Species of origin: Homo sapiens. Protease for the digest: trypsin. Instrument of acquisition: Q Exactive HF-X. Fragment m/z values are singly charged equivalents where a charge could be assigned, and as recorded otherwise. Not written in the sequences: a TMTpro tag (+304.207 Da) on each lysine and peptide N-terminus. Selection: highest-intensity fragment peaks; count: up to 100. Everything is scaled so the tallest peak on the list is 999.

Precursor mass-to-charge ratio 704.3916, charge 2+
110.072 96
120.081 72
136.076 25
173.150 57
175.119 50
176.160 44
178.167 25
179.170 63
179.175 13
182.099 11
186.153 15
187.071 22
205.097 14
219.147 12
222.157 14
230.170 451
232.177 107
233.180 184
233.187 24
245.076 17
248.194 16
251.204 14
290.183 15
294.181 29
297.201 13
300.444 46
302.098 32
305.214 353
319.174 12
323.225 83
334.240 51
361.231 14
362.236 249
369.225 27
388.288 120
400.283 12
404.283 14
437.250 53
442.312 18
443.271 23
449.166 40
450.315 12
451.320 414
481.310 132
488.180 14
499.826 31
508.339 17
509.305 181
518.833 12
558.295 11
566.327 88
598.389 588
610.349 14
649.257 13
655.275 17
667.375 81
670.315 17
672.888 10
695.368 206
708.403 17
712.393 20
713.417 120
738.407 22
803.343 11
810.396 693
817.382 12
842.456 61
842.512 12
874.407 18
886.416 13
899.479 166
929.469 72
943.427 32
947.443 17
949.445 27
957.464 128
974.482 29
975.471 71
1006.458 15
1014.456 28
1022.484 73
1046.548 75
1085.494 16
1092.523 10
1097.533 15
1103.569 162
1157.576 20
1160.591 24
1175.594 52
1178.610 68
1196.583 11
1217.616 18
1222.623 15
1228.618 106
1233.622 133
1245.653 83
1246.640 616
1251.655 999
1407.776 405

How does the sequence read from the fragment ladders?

The 2+ precursor at m/z 704.3916 corresponds to a neutral mass of 1406.769 Da.

y ions: C-terminus first, starting mass water plus a proton (19.018):
y1 451.320: +432.302 = K(+304.21)
y2 598.389: +147.069 = F
y3 713.417: +115.028 = D
y4 842.456: +129.039 = E
y5 899.479: +57.023 = G
y6 1046.548: +147.069 = F
MH+ minus the last y ion: 361.23 = G with the terminal +304.21

b-ion ladder, read starting at the N-terminus, from a single proton (1.007):
b1 362.236: +361.229 = G with the terminal +304.21
b2 509.305: +147.069 = F
b3 566.327: +57.022 = G
b4 695.368: +129.041 = E
b5 810.396: +115.028 = D
b6 957.464: +147.068 = F
From the last b ion to the whole peptide (MH+, less water): 432.30 = K(+304.21)

The match is GFGEDFK (calculated mass 1406.769 Da).

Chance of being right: 99%
Ion assignments: y1 +K 451.32, y2 +F 598.39, y3 +D 713.42, y4 +E 842.46, y5 +G 899.48, y6 +F 1046.55, b1 +G 362.24, b2 +F 509.31, b3 +G 566.33, b4 +E 695.37, b5 +D 810.40, b6 +F 957.46, a1 334.24, a2 481.31, a4 667.38, a6 929.47, p 1407.78, GED internal 302.10, FGED internal 449.17, immonium F 120.08, intact tag 305.21